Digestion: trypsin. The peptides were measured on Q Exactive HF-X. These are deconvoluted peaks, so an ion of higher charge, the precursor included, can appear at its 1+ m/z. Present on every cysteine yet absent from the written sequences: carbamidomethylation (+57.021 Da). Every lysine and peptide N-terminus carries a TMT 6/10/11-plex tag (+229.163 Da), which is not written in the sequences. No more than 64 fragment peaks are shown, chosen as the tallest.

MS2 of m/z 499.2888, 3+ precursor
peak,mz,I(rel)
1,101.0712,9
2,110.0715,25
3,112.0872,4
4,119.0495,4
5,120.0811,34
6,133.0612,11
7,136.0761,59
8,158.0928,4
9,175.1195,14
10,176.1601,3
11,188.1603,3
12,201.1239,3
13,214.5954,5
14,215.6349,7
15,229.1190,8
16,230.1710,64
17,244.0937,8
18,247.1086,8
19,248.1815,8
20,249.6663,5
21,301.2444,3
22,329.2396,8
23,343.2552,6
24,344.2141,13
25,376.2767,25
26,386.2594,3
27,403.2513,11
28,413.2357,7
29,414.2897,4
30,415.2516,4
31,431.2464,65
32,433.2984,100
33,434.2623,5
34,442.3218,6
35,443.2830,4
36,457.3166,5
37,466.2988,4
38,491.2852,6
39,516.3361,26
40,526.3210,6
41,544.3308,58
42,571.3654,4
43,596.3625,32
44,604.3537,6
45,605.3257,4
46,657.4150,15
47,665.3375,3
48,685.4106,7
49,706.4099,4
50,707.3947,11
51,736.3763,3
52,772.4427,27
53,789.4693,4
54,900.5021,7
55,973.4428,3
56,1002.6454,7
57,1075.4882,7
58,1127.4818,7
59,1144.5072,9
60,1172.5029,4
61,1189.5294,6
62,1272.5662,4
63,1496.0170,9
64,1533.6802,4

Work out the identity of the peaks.
- y2, 433.2984
- b2, 431.2464
- tag ion, 230.1710
- immonium Y, 136.0761
- b3, 544.3308
- y3, 596.3625
- b5, 772.4427
- a3, 516.3361
- y1, 376.2767
- b4, 657.4150
- b1, 344.2141
- a2, 403.2513
- y4-NH3, 707.3947
- immonium Q, 101.0712
- int(LD), 229.1190
- int(DQ), 244.0937
- b2-H2O, 413.2357
- b6, 900.5021
- b3-H2O, 526.3210
- y4-H2O, 706.4099
- int(SI), 201.1239

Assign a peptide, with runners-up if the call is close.
NSILDQYGK - confident, 99%

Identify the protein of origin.
Protein ELYS (AHCTF1, Q8WYP5), residues 994 to 1002.

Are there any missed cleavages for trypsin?
Count: 0.

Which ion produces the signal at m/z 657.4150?
mz=657.4150; ion=b4; description=the first 4 residues (NSIL), charge 1+